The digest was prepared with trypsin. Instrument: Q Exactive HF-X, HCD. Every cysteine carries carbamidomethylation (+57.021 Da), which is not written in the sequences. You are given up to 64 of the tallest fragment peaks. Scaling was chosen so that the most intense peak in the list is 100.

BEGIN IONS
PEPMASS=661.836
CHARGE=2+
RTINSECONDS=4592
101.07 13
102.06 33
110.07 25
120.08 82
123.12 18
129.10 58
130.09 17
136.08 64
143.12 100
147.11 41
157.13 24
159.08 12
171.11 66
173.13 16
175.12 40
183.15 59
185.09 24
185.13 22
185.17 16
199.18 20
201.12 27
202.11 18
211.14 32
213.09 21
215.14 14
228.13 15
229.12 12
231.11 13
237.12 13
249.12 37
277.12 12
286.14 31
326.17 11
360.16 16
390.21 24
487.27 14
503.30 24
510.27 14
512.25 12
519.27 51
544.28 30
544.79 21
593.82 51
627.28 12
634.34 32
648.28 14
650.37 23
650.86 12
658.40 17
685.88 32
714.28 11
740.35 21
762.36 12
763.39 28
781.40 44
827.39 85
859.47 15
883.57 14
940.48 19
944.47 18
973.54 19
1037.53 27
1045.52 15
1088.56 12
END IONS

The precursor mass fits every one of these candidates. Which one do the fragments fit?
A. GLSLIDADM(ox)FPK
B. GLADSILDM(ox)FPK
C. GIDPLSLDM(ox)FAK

Answer C: GIDPLSLDM(ox)FAK.

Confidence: 0.99
Labelled peaks: imm. F = 120.08 | y1-H2O = 129.10 | y1-NH3 = 130.09 | a2 = 143.12 | y1 = 147.11 | b2 = 171.11 | y2-NH3 = 201.12 | b3 = 286.14 | int. IDP = 326.17 | y9-CH4SO++ = 487.27 | y9-H2O++ = 510.27 | y4 = 512.25 | y9++ = 519.27 | y5 = 627.28 | y7 = 827.39 | y8 = 940.48 | y9 = 1037.53 | y10-CH4SO = 1088.56
Looks chimeric with: EFTYFMLGASR, 2+, precursor 661.32. Ions: y1 = 175.12 | b2 = 277.12 | y4 = 390.21 | y5 = 503.30 | y6 = 634.34 | y7 = 781.40 | y9 = 1045.52